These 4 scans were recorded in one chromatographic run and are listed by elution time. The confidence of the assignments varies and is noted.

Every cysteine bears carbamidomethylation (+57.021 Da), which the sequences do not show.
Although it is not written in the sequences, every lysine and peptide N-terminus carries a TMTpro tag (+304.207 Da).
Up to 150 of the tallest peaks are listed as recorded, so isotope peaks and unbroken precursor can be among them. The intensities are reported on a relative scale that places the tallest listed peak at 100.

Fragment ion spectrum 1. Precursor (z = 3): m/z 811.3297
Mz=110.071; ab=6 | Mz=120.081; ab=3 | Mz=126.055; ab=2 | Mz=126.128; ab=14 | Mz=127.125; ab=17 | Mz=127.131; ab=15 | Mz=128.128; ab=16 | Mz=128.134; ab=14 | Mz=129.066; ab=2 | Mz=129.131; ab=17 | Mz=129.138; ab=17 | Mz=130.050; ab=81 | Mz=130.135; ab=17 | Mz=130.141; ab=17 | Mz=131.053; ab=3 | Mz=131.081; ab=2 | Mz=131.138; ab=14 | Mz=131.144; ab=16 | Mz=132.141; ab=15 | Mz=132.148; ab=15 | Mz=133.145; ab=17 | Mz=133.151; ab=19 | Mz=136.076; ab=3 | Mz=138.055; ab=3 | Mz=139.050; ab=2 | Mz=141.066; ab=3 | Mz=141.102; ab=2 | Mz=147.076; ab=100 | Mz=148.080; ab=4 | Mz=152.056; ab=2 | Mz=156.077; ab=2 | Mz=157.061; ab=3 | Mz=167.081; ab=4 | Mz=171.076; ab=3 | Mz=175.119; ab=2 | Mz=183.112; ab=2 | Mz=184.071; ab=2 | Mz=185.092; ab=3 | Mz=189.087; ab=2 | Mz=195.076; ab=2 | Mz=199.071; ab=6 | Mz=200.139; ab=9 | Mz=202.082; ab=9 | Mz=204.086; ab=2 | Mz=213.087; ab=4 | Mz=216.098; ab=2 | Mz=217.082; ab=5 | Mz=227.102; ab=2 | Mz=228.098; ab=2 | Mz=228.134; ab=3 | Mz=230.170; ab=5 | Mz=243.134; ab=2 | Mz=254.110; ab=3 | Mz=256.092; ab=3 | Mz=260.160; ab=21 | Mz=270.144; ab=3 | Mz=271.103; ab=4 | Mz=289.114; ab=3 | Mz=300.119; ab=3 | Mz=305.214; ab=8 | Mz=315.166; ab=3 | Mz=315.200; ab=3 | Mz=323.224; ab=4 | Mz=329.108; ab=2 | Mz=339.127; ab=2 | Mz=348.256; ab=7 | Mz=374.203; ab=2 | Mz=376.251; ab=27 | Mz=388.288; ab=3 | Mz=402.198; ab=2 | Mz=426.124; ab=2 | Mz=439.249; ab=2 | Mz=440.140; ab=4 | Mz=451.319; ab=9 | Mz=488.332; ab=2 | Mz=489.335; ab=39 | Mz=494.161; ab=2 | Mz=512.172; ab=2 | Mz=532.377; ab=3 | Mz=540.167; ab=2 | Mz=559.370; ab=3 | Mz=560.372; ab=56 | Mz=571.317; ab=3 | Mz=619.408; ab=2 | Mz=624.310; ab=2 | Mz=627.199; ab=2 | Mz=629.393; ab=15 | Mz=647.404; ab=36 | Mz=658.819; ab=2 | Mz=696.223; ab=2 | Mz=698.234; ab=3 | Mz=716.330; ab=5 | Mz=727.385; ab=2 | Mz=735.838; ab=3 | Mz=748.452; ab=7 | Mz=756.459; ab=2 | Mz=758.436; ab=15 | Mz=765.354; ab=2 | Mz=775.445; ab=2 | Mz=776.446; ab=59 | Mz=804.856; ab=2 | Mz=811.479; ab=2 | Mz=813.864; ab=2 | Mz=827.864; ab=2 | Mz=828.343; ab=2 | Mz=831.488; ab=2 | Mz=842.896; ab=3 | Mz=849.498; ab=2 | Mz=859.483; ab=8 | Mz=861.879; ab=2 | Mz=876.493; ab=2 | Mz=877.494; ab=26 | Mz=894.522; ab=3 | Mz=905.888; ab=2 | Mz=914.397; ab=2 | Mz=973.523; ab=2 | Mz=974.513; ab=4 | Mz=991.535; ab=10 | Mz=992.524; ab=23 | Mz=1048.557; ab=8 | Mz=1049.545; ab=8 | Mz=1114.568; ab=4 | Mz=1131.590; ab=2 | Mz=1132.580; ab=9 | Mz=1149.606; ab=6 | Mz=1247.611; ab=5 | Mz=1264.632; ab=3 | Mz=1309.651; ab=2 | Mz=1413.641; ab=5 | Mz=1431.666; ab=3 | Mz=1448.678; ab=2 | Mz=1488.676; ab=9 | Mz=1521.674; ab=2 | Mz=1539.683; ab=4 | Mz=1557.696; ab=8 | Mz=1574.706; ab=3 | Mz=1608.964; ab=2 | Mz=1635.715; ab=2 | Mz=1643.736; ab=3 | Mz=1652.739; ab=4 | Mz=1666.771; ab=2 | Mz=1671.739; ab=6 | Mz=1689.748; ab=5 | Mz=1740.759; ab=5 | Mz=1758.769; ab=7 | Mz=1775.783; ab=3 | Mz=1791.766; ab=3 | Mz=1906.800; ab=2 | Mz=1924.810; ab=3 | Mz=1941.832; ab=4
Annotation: y1+ +Q 147.076, y2+ +I 260.160, y3+ +N 374.203, b1+ +A 376.251, b2+ +L 489.335, b3+ +A 560.372, b4+ +S 647.404, b5+ +E 776.446, b6+ +T 877.494, b7+ +N 991.535, b8+ +G 1048.557, b9+ +T 1149.606, b10+ +D 1264.632, y1-H2O+ 129.066, y2-NH3+ 243.134, b4-H2O+ 629.393, b5-H2O+ 758.436, b6-H2O+ 859.483, b7-H2O+ 973.523, b7-NH3+ 974.513, b9-H2O+ 1131.590, b9-NH3+ 1132.580, b10-NH3+ 1247.611, b12-H3PO4+ 1448.678, a1+ 348.256, a3+ 532.377, a4+ 619.408, a5+ 748.452, a6+ 849.498, int SN-H2O 184.071, int SE-CO 189.087, int SE-H2O 199.071, int NI-CO 200.139, int SN 202.082, int TN 216.098, int SE 217.082, int NI 228.134, int SNS-H2O 271.103, int SNS 289.114, intact tag 305.214, reporter ion 126.128, reporter ion 127.125, reporter ion 127.131, reporter ion 128.128, reporter ion 128.134, reporter ion 129.131, reporter ion 129.138, reporter ion 130.135, reporter ion 130.141, reporter ion 131.138, reporter ion 131.144, reporter ion 132.141, reporter ion 132.148, reporter ion 133.145, reporter ion 133.151, y1+ iso1 148.080
Putative peptide: ALASETNGTDS(+79.97)N(+0.98)GSNSS(+79.97)NIQ, likely; ALASETNGTDS(+79.97)NGSN(+0.98)SS(+79.97)NIQ, unlikely

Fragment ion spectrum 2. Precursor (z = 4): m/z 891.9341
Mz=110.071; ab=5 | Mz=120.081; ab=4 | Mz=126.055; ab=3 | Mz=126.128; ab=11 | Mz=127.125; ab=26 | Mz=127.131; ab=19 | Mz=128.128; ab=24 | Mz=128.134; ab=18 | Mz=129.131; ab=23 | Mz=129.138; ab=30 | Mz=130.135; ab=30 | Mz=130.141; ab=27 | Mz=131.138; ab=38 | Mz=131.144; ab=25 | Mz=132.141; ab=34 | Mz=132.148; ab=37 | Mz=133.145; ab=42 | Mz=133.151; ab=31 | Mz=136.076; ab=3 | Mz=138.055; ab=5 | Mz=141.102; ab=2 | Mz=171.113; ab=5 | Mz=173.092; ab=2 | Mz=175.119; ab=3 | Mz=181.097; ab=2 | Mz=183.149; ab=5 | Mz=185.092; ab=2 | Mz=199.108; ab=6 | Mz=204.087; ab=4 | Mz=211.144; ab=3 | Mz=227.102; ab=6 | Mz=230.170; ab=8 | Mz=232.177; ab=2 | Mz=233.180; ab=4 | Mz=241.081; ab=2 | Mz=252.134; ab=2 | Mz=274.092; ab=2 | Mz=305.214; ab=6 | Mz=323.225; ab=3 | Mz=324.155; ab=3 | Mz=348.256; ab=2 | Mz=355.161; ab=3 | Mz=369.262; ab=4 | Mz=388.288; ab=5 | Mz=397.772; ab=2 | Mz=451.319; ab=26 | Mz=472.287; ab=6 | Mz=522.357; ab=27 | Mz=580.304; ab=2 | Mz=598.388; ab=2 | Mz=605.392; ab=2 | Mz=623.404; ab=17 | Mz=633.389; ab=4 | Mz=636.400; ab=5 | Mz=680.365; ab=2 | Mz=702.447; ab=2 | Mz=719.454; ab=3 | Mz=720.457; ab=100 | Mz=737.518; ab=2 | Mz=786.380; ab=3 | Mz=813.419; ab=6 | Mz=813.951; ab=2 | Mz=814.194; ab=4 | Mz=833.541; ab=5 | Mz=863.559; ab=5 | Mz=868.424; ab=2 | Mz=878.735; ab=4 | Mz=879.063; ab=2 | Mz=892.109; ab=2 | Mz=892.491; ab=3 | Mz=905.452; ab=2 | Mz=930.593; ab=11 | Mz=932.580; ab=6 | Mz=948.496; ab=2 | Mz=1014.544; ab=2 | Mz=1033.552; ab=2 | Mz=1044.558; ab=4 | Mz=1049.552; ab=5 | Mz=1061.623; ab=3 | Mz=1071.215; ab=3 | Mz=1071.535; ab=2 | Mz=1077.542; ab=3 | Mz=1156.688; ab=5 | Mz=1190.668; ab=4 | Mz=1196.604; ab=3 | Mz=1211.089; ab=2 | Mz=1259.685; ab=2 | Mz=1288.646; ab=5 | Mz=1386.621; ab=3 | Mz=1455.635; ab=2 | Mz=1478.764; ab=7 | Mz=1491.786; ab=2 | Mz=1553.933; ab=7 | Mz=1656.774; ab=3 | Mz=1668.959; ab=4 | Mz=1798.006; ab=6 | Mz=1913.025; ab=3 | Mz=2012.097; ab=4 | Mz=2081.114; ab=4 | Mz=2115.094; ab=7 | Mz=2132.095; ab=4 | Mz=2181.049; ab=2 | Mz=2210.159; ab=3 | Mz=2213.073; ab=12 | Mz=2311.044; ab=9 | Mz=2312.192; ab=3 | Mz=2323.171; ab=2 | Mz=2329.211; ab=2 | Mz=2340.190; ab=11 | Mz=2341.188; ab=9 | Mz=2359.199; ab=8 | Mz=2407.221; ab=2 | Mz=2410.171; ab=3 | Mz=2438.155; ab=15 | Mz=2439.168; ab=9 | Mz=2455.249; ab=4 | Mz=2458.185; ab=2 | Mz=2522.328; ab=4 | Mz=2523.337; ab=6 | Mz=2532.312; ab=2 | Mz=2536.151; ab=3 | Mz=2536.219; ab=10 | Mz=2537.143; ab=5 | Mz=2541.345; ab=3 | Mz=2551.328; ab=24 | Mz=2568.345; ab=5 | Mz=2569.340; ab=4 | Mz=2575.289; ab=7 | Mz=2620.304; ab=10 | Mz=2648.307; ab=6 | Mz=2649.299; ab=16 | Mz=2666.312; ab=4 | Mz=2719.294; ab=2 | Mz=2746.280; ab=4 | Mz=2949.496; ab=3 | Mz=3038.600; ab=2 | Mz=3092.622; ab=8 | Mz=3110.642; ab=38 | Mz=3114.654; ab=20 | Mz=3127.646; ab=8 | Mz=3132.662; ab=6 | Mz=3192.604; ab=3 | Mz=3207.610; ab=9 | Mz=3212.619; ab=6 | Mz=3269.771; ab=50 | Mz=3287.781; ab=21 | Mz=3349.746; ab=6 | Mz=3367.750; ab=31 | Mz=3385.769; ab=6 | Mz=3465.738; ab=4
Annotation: y1+ +K 451.319, y2+ +A 522.357, y3+ +T 623.404, y4+ +P 720.457, y5+ +L 833.541, y6+ +P 930.593, y8+ +PE 1156.688, y12+ 1553.933, y13+ +D 1668.959, y14+ +E 1798.006, y15+ +D 1913.025, y16+ +V 2012.097, b1+ +K 737.518, b1++ 369.262, b2++ +G 397.772, b6+ 1386.621, y3-H2O+ 605.392, y4-H2O+ 702.447, y15-NH3++ 948.496, y17-H3PO4+ 2081.114, y18-H3PO4+ 2210.159, b3-H3PO4+ 863.559, b5-H3PO4++ 580.304, b6-H3PO4+ 1288.646, b7-H3PO4+ 1455.635, b15-H3PO4+ 2311.044, int PEP 324.155, intact tag 305.214, reporter ion 126.128, reporter ion 127.125, reporter ion 127.131, reporter ion 128.128, reporter ion 128.134, reporter ion 129.131, reporter ion 129.138, reporter ion 130.135, reporter ion 130.141, reporter ion 131.138, reporter ion 131.144, reporter ion 132.141, reporter ion 132.148, reporter ion 133.145, reporter ion 133.151
Putative peptide: KGS(+79.97)S(+79.97)EES(+79.97)VDEDRGLAPEPLPTAK, confident
Modified residues: phosphorylation on S3, phosphorylation on S4 and phosphorylation on S7; Explained intensity: 52%; Bond coverage: 15 of 22; Order taken from the database: S3-E6, R12-A15, P16-E17

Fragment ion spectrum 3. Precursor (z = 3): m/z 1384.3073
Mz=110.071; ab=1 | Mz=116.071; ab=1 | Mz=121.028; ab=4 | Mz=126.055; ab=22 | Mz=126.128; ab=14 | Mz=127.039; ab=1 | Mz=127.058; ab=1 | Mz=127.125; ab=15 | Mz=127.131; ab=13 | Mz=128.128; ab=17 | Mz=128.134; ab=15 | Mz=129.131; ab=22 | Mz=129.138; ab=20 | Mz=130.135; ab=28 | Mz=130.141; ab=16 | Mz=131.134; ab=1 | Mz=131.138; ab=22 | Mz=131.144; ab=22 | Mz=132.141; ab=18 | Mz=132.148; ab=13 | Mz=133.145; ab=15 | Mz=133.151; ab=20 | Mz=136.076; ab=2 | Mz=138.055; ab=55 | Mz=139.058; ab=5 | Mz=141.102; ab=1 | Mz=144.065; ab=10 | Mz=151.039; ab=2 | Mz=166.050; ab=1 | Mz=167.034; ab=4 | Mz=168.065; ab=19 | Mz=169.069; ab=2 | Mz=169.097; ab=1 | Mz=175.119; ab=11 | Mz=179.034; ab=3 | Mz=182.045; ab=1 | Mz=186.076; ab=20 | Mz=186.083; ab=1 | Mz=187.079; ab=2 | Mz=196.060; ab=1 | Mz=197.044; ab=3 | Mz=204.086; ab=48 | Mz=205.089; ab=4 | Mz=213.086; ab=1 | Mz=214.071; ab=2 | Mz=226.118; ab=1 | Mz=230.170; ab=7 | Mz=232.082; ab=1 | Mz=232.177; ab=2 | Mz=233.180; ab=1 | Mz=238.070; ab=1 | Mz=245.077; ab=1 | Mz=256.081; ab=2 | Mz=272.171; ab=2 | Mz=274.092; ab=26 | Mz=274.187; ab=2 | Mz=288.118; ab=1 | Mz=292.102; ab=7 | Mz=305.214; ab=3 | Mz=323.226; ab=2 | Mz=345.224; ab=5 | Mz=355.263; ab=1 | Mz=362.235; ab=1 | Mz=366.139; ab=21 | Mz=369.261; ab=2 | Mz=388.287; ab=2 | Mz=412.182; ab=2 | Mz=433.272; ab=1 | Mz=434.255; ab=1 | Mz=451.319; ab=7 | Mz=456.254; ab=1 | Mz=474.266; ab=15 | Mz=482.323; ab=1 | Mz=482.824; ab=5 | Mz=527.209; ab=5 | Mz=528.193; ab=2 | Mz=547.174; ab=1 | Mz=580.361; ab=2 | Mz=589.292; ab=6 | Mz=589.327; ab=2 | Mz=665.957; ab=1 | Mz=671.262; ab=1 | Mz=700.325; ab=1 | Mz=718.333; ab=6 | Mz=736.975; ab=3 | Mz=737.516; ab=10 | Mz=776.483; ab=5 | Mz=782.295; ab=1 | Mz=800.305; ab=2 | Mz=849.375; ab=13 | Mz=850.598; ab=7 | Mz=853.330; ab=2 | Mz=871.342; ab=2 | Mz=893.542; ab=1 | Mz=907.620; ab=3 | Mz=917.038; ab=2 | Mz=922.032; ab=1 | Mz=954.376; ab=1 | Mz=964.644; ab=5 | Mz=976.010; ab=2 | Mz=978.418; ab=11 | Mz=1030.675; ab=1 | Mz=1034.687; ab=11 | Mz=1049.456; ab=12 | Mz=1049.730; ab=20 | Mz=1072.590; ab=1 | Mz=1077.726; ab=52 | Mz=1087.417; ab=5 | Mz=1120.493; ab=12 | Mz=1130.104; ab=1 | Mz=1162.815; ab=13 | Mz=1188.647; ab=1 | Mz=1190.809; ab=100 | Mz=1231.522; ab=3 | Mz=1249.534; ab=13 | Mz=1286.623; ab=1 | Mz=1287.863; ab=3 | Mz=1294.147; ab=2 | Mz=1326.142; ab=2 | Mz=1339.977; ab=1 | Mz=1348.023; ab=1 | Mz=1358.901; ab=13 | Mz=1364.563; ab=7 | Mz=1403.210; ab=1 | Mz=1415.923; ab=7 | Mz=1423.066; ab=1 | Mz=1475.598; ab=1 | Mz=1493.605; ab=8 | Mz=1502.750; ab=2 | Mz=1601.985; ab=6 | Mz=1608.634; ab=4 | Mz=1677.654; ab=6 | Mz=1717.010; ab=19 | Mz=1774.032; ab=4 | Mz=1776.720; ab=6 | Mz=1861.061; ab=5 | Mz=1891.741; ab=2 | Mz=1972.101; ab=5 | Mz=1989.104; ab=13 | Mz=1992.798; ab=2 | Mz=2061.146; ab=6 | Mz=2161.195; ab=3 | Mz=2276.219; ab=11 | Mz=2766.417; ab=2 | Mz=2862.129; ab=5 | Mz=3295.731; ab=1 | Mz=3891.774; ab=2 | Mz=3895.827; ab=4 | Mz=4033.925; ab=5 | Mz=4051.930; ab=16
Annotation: y1+ +R 175.119, y2+ +V 274.187, y3+ +A 345.224, y4+ +E 474.266, y5+ +D 589.292, y6+ +E 718.333, y7+ +M 849.375, y8+ +E 978.418, y9+ +A 1049.456, y10+ +A 1120.493, y11+ +E 1249.534, y12+ +D 1364.563, y13+ +E 1493.605, y14+ +D 1608.634, b1+ +K 737.516, b1++ 369.261, b2+ +L 850.598, b3+ +G 907.620, b4+ +G 964.644, b4++ 482.824, b5+ +L 1077.726, b6+ +L 1190.809, b7+ +P 1287.863, b8+ +A 1358.901, b9+ +G 1415.923, b10++ +G 736.975, b11+ +E 1601.985, b12+ +N(+0.98) 1717.010, b13+ +G 1774.032, b14+ +S 1861.061, b16+ +EA 2061.146, b19++ +TDV 1188.647, y4-H2O+ 456.254, y6-H2O+ 700.325, y11-H2O+ 1231.522, y13-H2O+ 1475.598, y15-H3PO4+ 1677.654, y16-H3PO4+ 1776.720, y17-H3PO4+ 1891.741, y18-H3PO4+ 1992.798, y26-H3PO4++ 1348.023, b14-H2O++ 922.032, b15-H2O+ 1972.101, b17-H2O++ 1072.590, b18-H2O++ 1130.104, b25-H3PO4++ 1502.750, a5+ 1049.730, a6+ 1162.815, int PA-CO 141.102, int PA 169.097, int PAG 226.118, int EN(+0.98) 245.077, int SEA 288.118, int PAGGE 412.182, int PAGGEN(+0.98) 527.209, intact tag 305.214, reporter ion 126.128, reporter ion 127.125, reporter ion 127.131, reporter ion 128.128, reporter ion 128.134, reporter ion 129.131, reporter ion 129.138, reporter ion 130.135, reporter ion 130.141, reporter ion 131.134, reporter ion 131.138, reporter ion 131.144, reporter ion 132.141, reporter ion 132.148, reporter ion 133.145, reporter ion 133.151
Putative peptide: KLGGLLPAGGEN(+0.98)GSEATDVS(+79.97)DEDEAAEMEDEAVR, probable
Modified residues: deamidation on N12 and phosphorylation on S20; Explained intensity: 64%; Bond coverage: 30 of 33; Protein match: Phosphoinositide phospholipase C (Plcd1, A0A8I5Y0I7); Order taken from the database: E15-A16, T17-V19

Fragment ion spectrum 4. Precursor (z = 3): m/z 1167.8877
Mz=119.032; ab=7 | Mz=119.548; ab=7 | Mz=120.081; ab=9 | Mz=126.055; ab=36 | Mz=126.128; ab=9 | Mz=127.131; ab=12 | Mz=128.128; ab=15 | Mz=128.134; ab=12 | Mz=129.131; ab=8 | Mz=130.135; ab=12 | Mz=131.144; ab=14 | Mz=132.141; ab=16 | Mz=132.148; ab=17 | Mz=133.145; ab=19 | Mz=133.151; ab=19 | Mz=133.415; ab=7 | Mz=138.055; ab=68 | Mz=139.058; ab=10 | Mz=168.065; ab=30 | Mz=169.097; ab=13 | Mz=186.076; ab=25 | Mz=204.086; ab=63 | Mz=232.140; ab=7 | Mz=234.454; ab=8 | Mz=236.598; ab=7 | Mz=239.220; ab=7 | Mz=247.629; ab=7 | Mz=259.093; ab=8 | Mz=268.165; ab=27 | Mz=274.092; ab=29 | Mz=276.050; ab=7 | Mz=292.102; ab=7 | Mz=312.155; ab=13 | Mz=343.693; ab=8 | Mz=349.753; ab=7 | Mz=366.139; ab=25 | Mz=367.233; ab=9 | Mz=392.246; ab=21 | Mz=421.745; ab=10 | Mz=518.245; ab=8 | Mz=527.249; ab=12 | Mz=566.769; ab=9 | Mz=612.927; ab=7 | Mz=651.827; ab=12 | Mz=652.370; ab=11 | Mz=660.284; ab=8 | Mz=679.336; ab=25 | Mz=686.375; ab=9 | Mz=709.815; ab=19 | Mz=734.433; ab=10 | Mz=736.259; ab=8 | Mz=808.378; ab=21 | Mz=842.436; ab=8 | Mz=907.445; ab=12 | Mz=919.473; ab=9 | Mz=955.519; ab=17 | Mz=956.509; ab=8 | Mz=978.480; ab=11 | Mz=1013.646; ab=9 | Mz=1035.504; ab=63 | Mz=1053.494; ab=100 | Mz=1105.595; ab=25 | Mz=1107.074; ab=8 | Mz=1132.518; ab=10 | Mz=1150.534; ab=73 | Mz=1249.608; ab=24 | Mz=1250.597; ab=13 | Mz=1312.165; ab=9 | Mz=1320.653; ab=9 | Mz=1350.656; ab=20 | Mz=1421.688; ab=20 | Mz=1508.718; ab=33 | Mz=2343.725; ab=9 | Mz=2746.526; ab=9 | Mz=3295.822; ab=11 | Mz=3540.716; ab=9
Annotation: y2+ +GR 232.140, y7+ 679.336, y8+ +E 808.378, y9+ +V 907.445, y10+ +A 978.480, y11+ +G 1035.504, y12+ +N(+0.98) 1150.534, y13+ +V 1249.608, y14+ +T 1350.656, y15+ +A 1421.688, y16+ +S 1508.718, b1+ +S 392.246, y12-H2O+ 1132.518, y12-H2O++ 566.769, b4-H3PO4+ 686.375, b7-H3PO4+ 1053.494, b10-H3PO4+ 1320.653, int PA 169.097, int PAV 268.165, int PAVV 367.233, imm. F 120.081, reporter ion 126.128, reporter ion 127.131, reporter ion 128.128, reporter ion 128.134, reporter ion 129.131, reporter ion 130.135, reporter ion 131.144, reporter ion 132.141, reporter ion 132.148, reporter ion 133.145, reporter ion 133.151
Putative peptide: SPS(+79.97)QS(+79.97)SLPAVVVETFSATVN(+0.98)GAVEGSTTTGR, probable
Modified residues: phosphorylation on S3, phosphorylation on S5 and deamidation on N20; Explained intensity: 52%; Bond coverage: 12 of 30; Protein match: Myc box-dependent-interacting protein 1 (Bin1, A0A8I5Y9B3); Order taken from the database: P2-F15, G25-T29, G30-R31

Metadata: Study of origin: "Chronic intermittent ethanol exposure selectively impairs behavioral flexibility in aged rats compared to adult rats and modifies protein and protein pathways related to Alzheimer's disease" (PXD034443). The sample under study is from Rattus norvegicus. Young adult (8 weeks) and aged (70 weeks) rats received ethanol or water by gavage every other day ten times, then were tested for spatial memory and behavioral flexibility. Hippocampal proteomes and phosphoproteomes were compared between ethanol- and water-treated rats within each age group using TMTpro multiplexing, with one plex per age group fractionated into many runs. Experimental condition: material: hippocampus; time: aged (70 weeks old at start); extract: phosphopeptide enrichment; tmt mix: ethanol gavage and water gavage rats; fraction: 11. Cleavage enzyme: trypsin. Measured on Q Exactive HF.